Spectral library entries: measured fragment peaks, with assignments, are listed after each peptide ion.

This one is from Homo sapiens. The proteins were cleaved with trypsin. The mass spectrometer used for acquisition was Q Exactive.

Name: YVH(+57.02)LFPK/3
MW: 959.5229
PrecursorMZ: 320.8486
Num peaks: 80
101.08 6
103.05 2
107.05 1
110.07 2 imm. H
112.09 1
116.07 5
118.06 1
119.05 31
120.08 43 imm. F
121.08 4
122.59 1 y2^2
129.10 28 y1-H2O
130.09 15 y1-NH3
132.08 1
136.08 100 imm. Y
143.12 11
147.09 32
148.07 2
158.12 2
167.09 19
169.13 2
173.13 2
175.12 4
183.15 1
197.13 1
201.12 1
204.13 1
211.14 3
214.15 3
218.12 1
220.60 1
221.14 1
223.08 8
226.15 6 y2-H2O
227.14 2 y2-NH3
229.11 2 b3^2
231.11 1
234.12 2
235.14 1 a2
244.17 25 y2
246.18 2
251.15 1
260.20 2
262.13 2
263.15 1
263.66 5
266.16 3 VH(+57.02)-CO internal
267.15 1
277.13 5
280.16 7
280.64 2
282.12 1
288.20 2
292.14 2
294.16 27 VH(+57.02) internal
308.17 8 H(+57.02)L internal
345.19 3
347.23 3
349.70 14 y5^2
357.25 2
389.23 1
391.23 2 y3
399.24 9 y6^2
401.29 5
407.24 16 VH(+57.02)L internal
433.22 2
437.23 7
455.24 7 H(+57.02)LF internal
457.22 4 b3
470.33 3
483.23 7
494.29 2
504.31 2 y4
514.37 1
526.31 2
554.31 9 VH(+57.02)LF internal
570.30 1 b4
651.35 1
698.39 2 y5
903.14 1
How sure: probable, 90%